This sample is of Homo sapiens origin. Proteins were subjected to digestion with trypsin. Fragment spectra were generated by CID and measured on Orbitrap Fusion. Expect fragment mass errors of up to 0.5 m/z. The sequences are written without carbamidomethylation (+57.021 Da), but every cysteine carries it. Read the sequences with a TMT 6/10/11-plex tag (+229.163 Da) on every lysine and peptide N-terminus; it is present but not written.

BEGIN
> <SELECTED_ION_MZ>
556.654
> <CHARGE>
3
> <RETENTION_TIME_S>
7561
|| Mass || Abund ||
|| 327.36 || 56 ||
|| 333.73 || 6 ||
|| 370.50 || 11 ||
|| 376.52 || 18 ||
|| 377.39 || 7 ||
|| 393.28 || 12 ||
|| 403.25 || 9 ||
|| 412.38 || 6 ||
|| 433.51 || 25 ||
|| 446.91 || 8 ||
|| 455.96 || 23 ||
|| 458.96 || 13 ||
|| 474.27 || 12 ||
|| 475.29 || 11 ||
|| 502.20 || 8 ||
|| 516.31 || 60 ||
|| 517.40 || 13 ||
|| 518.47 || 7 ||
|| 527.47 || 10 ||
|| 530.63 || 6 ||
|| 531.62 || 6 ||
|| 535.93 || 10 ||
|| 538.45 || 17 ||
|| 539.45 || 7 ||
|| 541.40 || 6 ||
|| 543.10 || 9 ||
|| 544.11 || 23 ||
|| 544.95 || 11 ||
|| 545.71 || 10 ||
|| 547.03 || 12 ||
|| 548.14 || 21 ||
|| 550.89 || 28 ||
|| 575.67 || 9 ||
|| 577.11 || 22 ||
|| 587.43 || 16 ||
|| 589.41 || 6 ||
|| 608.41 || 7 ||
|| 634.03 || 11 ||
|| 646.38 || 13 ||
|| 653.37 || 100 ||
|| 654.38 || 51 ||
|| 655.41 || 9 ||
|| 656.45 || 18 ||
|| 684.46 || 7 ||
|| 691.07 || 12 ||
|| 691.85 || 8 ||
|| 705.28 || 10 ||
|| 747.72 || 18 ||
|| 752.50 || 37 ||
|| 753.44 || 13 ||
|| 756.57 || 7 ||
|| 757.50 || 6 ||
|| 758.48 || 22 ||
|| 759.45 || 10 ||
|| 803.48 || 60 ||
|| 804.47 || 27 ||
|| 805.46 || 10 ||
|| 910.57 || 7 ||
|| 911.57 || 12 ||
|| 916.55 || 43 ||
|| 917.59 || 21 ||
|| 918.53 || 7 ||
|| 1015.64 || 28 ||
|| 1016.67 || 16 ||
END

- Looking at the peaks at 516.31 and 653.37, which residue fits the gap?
  It works out to 137.06, which fits histidine (H) (residue mass 137.06).

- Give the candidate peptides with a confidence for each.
  MIISELVHNNLR
Reliability: 99%

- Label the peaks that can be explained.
  327.36 -> y5++, 433.51 -> y7++, 458.96 -> b6++, 474.27 -> b2, 516.31 -> y4, 517.40 -> y4 M+1, 541.40 -> y9++, 550.89 -> prec-H2O+++, 577.11 -> b8++, 587.43 -> b3, 634.03 -> b9++, 653.37 -> y5, 656.45 -> b4-H2O, 691.07 -> b10++, 747.72 -> b11++, 752.50 -> y6, 753.44 -> y6 M+1, 803.48 -> b5, 804.47 -> b5 M+1, 916.55 -> b6, 917.59 -> b6 M+1, 1015.64 -> b7, 1016.67 -> b7 M+1